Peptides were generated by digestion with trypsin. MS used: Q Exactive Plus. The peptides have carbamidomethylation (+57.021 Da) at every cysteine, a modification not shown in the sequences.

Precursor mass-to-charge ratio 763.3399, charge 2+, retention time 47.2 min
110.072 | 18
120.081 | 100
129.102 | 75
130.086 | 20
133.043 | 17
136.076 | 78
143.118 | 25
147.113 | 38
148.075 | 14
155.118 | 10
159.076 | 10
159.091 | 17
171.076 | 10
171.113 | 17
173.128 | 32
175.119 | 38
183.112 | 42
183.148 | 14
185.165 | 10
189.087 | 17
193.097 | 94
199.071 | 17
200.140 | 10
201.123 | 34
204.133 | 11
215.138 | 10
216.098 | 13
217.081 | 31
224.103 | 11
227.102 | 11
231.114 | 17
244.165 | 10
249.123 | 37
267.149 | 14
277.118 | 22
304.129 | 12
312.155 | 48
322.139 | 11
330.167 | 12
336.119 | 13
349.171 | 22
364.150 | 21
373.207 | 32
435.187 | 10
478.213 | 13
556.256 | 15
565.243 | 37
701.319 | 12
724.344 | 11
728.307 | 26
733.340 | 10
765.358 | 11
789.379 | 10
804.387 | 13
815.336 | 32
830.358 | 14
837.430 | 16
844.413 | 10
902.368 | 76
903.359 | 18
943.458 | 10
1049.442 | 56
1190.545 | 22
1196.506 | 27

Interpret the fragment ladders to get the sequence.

Neutral mass 1524.665 Da (precursor m/z 763.3399, 2+).

y series, C-terminal residue first, counted from water plus a proton (19.018):
y1 147.113: +128.095 = K
y3 349.171: +202.058 = perhaps A + M, or D + S (order unknown)
y4 478.213: +129.042 = E
y5 565.243: +87.030 = S
y6 728.307: +163.064 = Y
y7 815.336: +87.029 = S
y8 902.368: +87.032 = S
y9 1049.442: +147.074 = F
y10 1196.506: +147.064 = F
How far from the last y ion to MH+? 329.17 = a gap that this step does not resolve

b series, read from the N-terminus, beginning at a proton (1.007):
b2 201.123: +200.116 = perhaps L/I + S, or T + V (order unknown)
b3 330.167: +129.044 = E

What the steps support is [200.116 Da]EFFSSYSE[202.058 Da]K; they leave the rest open.

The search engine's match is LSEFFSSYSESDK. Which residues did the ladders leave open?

LS accounts for the 200.116 gap (calc. 200.116).
SD accounts for the 202.058 gap (calc. 202.059).
Peptide mass: 1524.662 Da (calculated).

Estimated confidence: almost certain
Explained peaks: [(147.113, "y1"), (349.171, "y3"), (478.213, "y4"), (565.243, "y5"), (728.307, "y6"), (815.336, "y7"), (902.368, "y8"), (1049.442, "y9"), (1196.506, "y10"), (201.123, "b2"), (330.167, "b3"), (129.102, "y1-H2O"), (130.086, "y1-NH3"), (183.112, "b2-H2O"), (312.155, "b3-H2O"), (173.128, "a2"), (189.087, "internal SE-CO"), (199.071, "internal SE-H2O"), (217.081, "internal SE"), (249.123, "internal EF-CO"), (277.118, "internal EF"), (304.129, "internal FSS-H2O"), (322.139, "internal FSS"), (364.150, "internal SEF"), (120.081, "immonium F"), (136.076, "immonium Y")]